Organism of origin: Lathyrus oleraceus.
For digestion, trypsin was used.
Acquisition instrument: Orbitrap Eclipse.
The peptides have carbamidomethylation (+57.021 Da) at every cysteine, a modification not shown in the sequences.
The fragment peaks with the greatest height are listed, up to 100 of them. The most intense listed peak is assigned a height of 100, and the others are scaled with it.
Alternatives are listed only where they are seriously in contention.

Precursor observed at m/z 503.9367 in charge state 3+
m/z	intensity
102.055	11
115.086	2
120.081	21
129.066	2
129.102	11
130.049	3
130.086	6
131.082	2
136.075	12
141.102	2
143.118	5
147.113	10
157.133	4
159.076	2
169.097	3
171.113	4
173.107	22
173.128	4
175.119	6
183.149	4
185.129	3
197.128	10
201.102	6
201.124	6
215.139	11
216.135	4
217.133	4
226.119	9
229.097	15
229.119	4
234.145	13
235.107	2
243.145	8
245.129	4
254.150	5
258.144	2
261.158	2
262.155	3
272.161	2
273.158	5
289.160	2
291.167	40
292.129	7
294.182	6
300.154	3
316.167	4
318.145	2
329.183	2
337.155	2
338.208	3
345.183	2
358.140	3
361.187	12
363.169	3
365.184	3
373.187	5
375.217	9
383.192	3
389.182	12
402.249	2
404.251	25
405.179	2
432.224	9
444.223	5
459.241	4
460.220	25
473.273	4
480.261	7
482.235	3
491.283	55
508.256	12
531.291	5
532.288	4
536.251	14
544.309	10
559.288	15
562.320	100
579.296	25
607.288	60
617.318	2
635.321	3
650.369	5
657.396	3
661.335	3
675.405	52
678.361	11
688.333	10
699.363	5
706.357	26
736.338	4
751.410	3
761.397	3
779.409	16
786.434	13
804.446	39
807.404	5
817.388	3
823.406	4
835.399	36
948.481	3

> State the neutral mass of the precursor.
1508.788 Da, found by subtracting 1.00728 from the m/z and multiplying the difference by 3.

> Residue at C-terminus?
K (lysine).

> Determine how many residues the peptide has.
The peptide has 15 residues.

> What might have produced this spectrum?
FPAGYAVEIASLGSK
Confidence in the match: high

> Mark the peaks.
147.113 = y1; 234.145 = y2; 291.167 = y3; 404.251 = y4; 491.283 = y5; 562.320 = y6; 675.405 = y7; 338.208 = y7 2+; 804.446 = y8; 245.129 = b2; 316.167 = b3; 373.187 = b4; 536.251 = b5; 607.288 = b6; 706.357 = b7; 835.399 = b8; 948.481 = b9; 129.102 = y1-H2O; 130.086 = y1-NH3; 216.135 = y2-H2O; 273.158 = y3-H2O; 473.273 = y5-H2O; 544.309 = y6-H2O; 657.396 = y7-H2O; 786.434 = y8-H2O; 817.388 = b8-H2O; 217.133 = a2; 508.256 = a5; 579.296 = a6; 678.361 = a7; 807.404 = a8; 129.066 = internal AG; 131.082 = internal AS-CO; 141.102 = internal PA-CO; 143.118 = internal AV-CO; 157.133 = internal IA-CO; 159.076 = internal AS; 169.097 = internal PA; 171.113 = internal AV; 173.128 = internal SL-CO; 185.129 = internal IA; 201.124 = internal SL; 226.119 = internal PAG; 229.119 = internal VE; 235.107 = internal YA; 254.150 = internal IAS-H2O; 258.144 = internal SLG; 272.161 = internal IAS; 292.129 = internal AGY; 300.154 = internal AVE; 329.183 = internal ASLG; 363.169 = internal AGYA; 389.182 = internal PAGY; 460.220 = internal PAGYA; 559.288 = internal PAGYAV; 102.055 = imm E; 120.081 = imm F; 136.075 = imm Y

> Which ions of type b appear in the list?
b2, b3, b4, b5, b6, b7, b8 and b9.